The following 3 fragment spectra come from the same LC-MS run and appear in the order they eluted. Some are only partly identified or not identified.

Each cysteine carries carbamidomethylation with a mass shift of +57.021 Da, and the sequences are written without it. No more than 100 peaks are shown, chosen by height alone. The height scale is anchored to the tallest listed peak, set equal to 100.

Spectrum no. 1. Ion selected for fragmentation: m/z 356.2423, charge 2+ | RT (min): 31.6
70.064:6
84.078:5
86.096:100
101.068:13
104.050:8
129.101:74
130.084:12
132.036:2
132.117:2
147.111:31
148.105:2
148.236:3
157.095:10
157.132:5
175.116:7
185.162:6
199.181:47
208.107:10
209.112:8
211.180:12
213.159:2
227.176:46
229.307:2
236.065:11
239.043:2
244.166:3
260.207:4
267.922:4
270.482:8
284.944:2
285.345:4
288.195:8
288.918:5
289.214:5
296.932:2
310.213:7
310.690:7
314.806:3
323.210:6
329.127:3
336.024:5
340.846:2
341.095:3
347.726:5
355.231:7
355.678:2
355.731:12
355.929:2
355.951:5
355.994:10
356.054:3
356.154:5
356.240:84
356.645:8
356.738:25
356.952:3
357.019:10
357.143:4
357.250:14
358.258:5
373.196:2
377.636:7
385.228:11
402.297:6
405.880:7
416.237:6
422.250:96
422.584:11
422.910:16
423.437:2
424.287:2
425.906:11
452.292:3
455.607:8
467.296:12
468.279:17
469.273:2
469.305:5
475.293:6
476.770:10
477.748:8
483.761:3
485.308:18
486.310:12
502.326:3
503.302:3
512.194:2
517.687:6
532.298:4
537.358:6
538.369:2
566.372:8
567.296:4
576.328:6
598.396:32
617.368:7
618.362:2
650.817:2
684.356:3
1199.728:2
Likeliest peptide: no peptide assigned

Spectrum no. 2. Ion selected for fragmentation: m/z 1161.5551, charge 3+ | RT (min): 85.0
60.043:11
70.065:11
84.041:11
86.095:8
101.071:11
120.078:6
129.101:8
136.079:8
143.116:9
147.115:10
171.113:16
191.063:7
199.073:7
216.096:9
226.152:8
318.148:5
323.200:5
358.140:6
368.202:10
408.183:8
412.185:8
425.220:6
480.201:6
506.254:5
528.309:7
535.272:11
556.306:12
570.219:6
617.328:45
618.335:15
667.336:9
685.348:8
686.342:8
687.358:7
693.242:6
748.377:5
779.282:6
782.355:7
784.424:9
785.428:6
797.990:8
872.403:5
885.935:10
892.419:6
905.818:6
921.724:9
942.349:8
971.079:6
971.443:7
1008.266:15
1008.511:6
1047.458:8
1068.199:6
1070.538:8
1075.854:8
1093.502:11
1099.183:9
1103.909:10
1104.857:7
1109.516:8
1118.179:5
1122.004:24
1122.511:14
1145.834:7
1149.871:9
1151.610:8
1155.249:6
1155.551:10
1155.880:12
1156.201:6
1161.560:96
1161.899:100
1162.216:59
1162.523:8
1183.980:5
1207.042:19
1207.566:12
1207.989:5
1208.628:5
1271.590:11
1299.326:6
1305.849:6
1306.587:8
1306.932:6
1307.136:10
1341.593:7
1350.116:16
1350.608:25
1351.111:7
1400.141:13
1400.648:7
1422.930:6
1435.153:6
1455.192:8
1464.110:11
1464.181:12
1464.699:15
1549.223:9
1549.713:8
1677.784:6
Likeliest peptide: LGSQGLEVSAQGLGCMGM(ox)SAFYGPPKPEPEMIK (45%); LGSQGLEVSAQGLGCM(ox)GMSAFYGPPKPEPEMIK (40%)
Peak assignments for the leading candidate: 60.04 [immonium S] | 70.07 [immonium P] | 86.10 [immonium L/I] | 101.07 [immonium Q] | 120.08 [immonium F] | 129.10 [y1-H2O] | 143.12 [a2] | 147.12 [y1] | 171.11 [b2] | 358.14 [int PEM] | 425.22 [b5-H2O] | 528.31 [a6] | 556.31 [b6] | 617.33 [y5] | 618.34 [y5 M+1] | 667.34 [b7-H2O] | 685.35 [b7] | 784.42 [b8] | 785.43 [b8 M+1] | 1070.54 [b11] | 1093.50 [y19++] | 1122.00 [y20++] | 1122.51 [y20++ M+1] | 1155.55 [precursor-H2O+++] | 1155.88 [precursor-H2O+++ M+1] | 1207.04 [y22++] | 1306.59 [y24++] | 1341.59 [y25-NH3++] | 1350.12 [y25++] | 1350.61 [y25++ M+1] | 1351.11 [y25++ M+2] | 1455.19 [y27-H2O++] | 1464.18 [y27++] | 1549.22 [y29++] | 1549.71 [y29++ M+1]

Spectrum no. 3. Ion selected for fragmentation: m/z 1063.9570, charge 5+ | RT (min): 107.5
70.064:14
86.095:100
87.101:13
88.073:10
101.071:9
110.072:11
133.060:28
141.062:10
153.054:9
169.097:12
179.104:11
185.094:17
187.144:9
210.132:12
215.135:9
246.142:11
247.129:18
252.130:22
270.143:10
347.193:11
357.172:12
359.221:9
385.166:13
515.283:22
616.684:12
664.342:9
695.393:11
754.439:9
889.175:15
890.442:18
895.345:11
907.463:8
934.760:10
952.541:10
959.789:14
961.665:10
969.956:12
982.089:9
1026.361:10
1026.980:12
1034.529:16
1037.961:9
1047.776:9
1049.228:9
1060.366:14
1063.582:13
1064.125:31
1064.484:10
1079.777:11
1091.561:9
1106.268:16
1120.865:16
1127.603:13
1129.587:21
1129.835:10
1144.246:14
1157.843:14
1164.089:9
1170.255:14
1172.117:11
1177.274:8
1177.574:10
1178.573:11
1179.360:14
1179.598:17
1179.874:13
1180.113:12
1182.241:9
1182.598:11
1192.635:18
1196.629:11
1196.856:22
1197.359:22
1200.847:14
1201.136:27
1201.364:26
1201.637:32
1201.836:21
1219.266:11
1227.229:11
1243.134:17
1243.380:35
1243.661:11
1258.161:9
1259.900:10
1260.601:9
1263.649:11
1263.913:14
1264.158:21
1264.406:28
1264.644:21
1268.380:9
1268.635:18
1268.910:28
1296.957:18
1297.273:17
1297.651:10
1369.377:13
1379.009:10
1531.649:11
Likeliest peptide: no confident match

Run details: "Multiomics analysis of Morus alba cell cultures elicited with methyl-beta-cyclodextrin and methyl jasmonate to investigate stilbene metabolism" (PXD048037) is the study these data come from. Organism: Morus alba. Experimental condition: material: suspension culture cells; extract: total protein, phenol extraction, tryptic digest; time: 72 h. Digestion was done with trypsin. Which instrument and fragmentation? 6550 iFunnel Q-TOF LC/MS and CID.